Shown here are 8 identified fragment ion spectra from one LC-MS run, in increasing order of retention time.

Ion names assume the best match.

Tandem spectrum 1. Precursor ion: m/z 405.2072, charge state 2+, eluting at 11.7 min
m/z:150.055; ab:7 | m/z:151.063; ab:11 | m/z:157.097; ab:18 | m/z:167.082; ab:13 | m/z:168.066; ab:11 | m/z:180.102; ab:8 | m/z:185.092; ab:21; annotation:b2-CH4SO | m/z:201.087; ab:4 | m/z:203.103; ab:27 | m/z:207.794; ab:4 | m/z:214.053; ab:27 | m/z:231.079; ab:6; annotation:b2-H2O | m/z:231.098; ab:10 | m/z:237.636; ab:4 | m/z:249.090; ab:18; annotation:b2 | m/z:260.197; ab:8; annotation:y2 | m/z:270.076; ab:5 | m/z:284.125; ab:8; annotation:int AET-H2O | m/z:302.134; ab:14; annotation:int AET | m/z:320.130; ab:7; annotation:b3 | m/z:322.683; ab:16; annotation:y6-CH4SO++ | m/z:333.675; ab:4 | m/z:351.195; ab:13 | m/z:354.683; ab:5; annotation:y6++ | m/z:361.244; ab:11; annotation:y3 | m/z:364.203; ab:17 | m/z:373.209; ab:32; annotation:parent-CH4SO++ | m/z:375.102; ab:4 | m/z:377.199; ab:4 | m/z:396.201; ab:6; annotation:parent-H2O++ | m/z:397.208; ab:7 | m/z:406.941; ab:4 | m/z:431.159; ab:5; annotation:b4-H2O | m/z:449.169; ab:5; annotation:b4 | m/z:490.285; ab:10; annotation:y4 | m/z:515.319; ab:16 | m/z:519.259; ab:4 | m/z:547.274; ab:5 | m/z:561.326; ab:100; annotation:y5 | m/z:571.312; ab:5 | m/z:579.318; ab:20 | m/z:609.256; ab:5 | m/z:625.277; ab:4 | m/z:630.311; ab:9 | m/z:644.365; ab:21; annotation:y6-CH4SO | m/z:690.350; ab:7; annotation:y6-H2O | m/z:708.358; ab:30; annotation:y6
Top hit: TM(+15.99)AETIK - 99%
Modifications: oxidation on M2
Molecular formula: C33H60N8O13S
Calculated monoisotopic mass: 808.4001 Da
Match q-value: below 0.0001
Protein match: Uncharacterized protein aq_1845 (aq_1845, O67699)
Residues: 77-83

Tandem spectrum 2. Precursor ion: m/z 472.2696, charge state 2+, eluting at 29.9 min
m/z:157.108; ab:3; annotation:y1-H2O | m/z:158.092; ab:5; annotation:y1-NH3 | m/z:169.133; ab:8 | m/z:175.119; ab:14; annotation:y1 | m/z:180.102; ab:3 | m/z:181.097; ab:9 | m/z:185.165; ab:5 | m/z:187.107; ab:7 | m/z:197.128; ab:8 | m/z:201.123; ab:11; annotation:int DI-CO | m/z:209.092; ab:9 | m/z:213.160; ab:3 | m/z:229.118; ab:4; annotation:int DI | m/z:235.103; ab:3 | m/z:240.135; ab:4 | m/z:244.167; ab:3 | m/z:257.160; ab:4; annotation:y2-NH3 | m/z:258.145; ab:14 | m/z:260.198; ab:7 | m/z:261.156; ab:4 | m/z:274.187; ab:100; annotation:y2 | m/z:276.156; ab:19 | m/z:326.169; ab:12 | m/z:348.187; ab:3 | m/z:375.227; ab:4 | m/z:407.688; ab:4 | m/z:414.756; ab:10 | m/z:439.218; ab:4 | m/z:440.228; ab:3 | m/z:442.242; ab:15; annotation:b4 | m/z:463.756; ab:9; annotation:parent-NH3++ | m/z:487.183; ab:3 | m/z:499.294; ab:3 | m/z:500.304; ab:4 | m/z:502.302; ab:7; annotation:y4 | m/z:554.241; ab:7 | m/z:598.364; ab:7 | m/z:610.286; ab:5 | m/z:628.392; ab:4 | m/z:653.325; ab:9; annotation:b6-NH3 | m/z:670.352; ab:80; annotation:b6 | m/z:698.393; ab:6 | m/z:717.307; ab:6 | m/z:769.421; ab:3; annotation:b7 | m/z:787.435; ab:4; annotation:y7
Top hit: RVADIDVR - 99%
Modifications: none
Molecular formula: C39H70N14O13
Calculated monoisotopic mass: 942.5247 Da
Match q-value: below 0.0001
Protein match: SoxAX cytochrome complex subunit A (aq_1807, O67673)
Residues: 88-95

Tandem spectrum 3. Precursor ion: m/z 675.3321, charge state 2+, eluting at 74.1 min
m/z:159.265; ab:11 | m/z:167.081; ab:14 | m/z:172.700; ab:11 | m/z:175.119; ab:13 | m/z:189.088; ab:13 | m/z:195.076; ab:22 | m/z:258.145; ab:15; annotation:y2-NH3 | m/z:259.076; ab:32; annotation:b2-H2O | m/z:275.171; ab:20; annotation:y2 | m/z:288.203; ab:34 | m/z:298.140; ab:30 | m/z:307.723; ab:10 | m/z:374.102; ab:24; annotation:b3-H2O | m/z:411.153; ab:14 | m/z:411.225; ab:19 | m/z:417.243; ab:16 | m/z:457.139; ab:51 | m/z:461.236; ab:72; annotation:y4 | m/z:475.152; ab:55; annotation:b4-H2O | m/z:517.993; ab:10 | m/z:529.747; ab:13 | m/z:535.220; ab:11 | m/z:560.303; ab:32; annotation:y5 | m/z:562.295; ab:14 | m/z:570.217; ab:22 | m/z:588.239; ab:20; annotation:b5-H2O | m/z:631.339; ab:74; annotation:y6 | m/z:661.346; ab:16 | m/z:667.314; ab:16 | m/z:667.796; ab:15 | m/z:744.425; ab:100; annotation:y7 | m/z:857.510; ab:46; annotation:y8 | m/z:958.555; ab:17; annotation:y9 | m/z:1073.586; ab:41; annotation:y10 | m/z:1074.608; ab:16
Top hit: EM(+15.99)DTLLAVGEQK - 99%
Modifications: oxidation on M2
Molecular formula: C56H96N14O22S
Calculated monoisotopic mass: 1348.6544 Da
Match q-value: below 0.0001
Protein match: Aspartokinase (lysC, O67221)
Residues: 65-76

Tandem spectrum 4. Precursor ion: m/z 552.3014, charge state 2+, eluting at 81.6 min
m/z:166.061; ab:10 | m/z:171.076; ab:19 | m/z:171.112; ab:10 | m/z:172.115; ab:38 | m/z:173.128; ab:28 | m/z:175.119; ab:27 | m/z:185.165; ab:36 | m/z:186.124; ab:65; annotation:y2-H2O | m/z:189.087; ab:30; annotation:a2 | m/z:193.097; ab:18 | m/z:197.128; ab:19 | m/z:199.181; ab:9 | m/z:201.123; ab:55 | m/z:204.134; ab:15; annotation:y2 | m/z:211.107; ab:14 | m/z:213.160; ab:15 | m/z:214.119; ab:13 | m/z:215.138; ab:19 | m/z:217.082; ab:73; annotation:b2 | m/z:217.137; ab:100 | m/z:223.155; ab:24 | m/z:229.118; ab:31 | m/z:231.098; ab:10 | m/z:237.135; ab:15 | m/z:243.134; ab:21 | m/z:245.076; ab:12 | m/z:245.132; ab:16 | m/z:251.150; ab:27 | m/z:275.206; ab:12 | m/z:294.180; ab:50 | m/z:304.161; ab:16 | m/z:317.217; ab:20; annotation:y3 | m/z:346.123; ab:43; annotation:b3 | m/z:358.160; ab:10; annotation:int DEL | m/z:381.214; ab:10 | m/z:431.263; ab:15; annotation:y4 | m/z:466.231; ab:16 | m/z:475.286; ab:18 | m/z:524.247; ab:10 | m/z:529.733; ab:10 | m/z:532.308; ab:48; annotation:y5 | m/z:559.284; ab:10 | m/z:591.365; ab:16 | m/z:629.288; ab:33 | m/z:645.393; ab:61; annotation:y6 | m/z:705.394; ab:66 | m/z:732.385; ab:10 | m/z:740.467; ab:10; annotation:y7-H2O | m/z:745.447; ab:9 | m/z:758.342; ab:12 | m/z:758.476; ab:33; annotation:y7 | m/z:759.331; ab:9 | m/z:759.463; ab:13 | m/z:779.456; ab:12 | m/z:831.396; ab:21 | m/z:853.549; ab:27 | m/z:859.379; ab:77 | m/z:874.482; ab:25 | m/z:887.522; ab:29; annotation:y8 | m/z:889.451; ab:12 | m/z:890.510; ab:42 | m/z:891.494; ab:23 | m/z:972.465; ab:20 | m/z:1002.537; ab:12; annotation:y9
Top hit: TDELLTNLGK - 99%
Modifications: none
Molecular formula: C47H82N12O18
Calculated monoisotopic mass: 1102.5870 Da
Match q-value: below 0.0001
Protein match: Mce/MlaD domain-containing protein (aq_1533, O67491)
Residues: 156-165
Likely also present: MLTEYGDFK [z=2] - b2 245.132, y2 294.180, y4 466.231, y5 629.288, y7 859.379, y8 972.465

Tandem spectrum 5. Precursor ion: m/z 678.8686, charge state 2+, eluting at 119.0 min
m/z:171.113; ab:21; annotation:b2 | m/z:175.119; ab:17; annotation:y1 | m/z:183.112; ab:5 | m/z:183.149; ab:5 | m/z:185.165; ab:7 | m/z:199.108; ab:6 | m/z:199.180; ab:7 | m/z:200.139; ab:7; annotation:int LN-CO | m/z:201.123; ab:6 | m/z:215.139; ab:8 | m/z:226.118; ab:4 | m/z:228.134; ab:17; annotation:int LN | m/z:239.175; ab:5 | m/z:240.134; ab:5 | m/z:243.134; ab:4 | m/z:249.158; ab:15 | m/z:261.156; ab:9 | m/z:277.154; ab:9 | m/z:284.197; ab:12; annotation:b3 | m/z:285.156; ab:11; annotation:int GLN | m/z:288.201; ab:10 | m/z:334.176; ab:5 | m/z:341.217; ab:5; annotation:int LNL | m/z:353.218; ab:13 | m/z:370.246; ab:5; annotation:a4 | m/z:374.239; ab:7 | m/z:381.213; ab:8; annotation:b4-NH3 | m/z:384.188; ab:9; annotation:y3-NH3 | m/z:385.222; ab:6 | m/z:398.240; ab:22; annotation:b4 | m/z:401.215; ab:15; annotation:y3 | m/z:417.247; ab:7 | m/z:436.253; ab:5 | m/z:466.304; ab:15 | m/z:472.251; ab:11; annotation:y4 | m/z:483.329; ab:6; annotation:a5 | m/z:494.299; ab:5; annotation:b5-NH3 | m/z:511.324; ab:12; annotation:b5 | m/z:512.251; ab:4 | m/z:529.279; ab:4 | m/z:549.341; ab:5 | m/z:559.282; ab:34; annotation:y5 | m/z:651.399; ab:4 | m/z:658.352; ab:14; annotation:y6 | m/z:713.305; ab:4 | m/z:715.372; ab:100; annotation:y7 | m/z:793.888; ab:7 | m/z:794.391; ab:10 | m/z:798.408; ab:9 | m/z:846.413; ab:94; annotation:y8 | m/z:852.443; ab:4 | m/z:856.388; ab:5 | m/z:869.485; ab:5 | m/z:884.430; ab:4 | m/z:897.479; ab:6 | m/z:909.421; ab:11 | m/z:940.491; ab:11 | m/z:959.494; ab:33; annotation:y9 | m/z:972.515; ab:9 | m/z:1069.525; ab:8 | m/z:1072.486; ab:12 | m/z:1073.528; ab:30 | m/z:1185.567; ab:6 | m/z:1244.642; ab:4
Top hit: LGLNLMGVSAPER - 99%
Modifications: none
Molecular formula: C58H101N17O18S
Calculated monoisotopic mass: 1355.7231 Da
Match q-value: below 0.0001
Protein match: Arginine--tRNA ligase (argS, O67068)
Residues: 570-582

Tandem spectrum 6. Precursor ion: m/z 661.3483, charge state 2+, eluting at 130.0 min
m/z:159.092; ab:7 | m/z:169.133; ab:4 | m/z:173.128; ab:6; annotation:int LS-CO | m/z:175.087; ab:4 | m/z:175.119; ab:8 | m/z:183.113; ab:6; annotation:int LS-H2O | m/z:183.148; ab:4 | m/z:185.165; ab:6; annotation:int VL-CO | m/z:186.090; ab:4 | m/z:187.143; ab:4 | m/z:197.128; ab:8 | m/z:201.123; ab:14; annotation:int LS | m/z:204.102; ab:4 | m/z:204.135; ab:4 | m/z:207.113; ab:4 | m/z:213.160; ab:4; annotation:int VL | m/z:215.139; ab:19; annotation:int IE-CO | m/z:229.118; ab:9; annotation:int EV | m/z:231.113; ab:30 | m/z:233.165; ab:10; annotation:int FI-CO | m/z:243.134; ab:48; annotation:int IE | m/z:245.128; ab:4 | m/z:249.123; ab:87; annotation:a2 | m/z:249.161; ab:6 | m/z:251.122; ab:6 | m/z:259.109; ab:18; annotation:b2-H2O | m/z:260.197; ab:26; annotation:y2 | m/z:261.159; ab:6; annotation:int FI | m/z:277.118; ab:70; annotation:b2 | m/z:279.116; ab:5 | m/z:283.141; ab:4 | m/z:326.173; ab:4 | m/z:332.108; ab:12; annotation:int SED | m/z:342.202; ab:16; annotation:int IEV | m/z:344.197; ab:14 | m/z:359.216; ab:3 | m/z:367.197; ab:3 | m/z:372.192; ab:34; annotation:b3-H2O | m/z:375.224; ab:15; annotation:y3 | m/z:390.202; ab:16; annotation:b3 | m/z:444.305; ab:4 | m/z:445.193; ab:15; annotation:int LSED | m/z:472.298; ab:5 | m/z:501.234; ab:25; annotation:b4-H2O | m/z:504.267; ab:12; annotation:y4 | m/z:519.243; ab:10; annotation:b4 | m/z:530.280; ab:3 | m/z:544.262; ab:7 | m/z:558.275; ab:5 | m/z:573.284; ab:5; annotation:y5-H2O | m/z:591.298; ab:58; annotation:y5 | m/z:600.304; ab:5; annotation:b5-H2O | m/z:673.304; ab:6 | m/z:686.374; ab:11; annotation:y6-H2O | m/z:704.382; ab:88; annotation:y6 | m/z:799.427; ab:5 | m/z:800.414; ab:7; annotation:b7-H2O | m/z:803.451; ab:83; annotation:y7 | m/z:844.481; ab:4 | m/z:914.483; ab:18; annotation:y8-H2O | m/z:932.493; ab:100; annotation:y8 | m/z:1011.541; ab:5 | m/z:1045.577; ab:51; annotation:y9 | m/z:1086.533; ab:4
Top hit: EFIEVLSEDLK - 99%
Modifications: none
Molecular formula: C60H96N12O21
Calculated monoisotopic mass: 1320.6813 Da
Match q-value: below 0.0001
Protein match: Gliding motility protein (mglA1, O67509)
Residues: 109-119

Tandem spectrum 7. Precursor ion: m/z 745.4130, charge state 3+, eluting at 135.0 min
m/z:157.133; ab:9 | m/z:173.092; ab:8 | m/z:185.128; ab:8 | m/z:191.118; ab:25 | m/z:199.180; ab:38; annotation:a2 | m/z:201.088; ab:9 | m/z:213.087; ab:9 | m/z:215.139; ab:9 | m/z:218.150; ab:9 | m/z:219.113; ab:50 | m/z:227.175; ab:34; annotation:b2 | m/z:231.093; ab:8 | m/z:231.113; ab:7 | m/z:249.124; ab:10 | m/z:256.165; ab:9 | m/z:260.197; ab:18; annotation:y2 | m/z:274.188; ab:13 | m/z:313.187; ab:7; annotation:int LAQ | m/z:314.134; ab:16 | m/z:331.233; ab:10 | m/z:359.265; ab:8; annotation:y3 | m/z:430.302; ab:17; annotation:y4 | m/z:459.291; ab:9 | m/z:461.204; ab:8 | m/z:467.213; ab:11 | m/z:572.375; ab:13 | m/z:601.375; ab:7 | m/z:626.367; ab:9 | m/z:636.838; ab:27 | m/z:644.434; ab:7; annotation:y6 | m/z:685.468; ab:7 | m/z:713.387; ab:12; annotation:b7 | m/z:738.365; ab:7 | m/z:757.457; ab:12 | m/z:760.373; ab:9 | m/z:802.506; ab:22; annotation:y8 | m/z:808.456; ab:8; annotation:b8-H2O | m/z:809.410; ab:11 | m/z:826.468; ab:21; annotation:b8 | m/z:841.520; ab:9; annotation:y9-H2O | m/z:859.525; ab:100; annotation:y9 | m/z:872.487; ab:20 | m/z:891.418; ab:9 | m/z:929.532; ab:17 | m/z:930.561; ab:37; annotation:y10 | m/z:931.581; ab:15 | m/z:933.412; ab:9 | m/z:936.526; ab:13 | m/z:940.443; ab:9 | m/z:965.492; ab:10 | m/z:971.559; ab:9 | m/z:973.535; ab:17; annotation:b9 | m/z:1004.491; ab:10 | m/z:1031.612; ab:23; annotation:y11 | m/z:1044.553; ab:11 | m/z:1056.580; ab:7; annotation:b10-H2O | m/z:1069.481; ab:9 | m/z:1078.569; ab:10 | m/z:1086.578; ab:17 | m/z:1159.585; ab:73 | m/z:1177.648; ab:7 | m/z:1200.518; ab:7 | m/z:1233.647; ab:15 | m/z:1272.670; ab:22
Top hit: LLAQTEGIFTETAGGTTIAVLK - 99%
Modifications: none
Molecular formula: C100H168N24O33
Calculated monoisotopic mass: 2233.2206 Da
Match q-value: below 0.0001
Protein match: Threonine synthase (thrC1, O66864)
Residues: 334-355

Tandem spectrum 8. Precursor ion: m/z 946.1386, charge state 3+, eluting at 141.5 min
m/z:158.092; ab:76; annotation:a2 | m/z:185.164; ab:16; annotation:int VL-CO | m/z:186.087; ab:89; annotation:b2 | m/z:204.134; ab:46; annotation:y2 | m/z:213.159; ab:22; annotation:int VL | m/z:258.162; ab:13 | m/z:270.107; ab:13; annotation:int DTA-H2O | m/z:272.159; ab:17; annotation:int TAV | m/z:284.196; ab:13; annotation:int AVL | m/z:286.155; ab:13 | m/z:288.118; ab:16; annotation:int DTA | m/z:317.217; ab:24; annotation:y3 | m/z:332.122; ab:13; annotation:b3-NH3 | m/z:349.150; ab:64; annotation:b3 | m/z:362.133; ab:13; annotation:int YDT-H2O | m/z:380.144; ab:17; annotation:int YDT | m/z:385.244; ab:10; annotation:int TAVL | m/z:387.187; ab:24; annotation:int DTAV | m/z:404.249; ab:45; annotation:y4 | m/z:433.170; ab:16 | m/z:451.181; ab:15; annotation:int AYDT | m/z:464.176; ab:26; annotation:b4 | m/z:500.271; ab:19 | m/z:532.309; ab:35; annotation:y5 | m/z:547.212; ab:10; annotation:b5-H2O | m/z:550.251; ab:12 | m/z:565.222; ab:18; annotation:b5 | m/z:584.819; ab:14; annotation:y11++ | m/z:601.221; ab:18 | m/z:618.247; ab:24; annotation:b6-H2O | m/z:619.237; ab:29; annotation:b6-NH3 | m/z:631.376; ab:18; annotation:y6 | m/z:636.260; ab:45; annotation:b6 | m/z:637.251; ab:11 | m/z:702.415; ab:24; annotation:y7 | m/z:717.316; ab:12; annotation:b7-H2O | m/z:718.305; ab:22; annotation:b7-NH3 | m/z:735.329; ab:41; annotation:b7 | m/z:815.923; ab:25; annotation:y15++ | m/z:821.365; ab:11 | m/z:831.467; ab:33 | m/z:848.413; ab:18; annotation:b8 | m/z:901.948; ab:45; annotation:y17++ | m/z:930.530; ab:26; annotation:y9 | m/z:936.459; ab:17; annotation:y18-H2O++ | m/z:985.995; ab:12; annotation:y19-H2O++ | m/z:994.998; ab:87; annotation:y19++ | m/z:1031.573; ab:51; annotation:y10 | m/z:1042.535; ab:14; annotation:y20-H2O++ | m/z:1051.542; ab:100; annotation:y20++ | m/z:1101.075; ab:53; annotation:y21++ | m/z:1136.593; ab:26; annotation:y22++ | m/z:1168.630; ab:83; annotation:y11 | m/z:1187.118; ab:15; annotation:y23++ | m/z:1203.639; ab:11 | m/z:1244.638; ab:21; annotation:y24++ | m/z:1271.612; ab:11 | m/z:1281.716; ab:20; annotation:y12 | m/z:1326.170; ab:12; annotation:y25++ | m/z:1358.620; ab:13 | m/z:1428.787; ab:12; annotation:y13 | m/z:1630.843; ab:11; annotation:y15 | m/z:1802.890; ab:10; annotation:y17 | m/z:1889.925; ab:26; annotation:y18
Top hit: NAYDTAVLVSGDSDFIHTVEAVQSLGK - 99%
Modifications: none
Molecular formula: C124H194N32O44
Calculated monoisotopic mass: 2835.3927 Da
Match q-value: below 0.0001
Protein match: NYN domain-containing protein (aq_200, O66579)
Residues: 115-141

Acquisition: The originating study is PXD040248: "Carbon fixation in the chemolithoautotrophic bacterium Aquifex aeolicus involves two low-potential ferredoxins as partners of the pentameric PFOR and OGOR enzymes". The analysed material came from Aquifex aeolicus. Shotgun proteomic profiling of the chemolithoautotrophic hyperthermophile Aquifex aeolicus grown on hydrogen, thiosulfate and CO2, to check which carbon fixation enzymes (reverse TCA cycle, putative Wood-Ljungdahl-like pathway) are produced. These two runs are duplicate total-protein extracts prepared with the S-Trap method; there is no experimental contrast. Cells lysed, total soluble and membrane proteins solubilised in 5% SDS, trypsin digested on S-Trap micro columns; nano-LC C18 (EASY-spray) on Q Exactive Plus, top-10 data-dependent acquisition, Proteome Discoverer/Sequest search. Conditions of this sample: strain: VF5; material: cells; medium: SME mineral medium with thiosulfate under H2/CO2; time: late exponential phase; extract: total protein extract (5% SDS), S-Trap digestion. The protein sample was treated with trypsin for digestion. These are HCD spectra.